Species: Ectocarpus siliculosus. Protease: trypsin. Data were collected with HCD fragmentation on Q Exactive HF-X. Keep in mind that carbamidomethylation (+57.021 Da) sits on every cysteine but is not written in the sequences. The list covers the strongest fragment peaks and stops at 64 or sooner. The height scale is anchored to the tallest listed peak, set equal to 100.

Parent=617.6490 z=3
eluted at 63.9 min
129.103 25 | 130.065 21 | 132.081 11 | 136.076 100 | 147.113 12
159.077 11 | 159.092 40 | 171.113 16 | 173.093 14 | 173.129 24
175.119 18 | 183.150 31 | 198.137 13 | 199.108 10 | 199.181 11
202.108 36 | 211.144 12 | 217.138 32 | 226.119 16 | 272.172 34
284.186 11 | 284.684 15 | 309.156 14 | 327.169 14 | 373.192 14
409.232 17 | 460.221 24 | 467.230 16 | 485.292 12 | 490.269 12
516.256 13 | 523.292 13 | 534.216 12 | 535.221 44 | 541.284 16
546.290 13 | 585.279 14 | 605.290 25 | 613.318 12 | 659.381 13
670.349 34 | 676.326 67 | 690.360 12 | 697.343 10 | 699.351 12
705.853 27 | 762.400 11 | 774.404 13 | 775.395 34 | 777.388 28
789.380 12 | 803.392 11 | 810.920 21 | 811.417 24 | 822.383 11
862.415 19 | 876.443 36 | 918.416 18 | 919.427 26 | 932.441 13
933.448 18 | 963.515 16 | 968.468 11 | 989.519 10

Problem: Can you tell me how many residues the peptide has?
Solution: 17 residues long.

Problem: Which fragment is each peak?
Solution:
| m/z | ion |
|---|---|
| 129.103 | y1-H2O+ |
| 136.076 | immonium Y |
| 147.113 | y1+ |
| 217.138 | a2+ |
| 309.156 | internal PQT-H2O |
| 327.169 | internal PQT |
| 373.192 | b3+ |
| 605.290 | y6+ |
| 676.326 | y7+ |
| 699.351 | b6+ |
| 775.395 | y8+ |
| 862.415 | b7+ |
| 876.443 | y9+ |
| 989.519 | y10+ |

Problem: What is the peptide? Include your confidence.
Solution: MIQPQTYLTVADNTGAK
Reliability: secure, 99%
Probably co-isolated: TPPAGVFYQGWSATPIANGSLGHDIHHPR, 5+, precursor 617.51. Ions: y1+ 175.119, b2+ 199.108, y2+ 272.172, y3+ 409.232, b6+ 523.292, y4+ 546.290, y6+ 774.404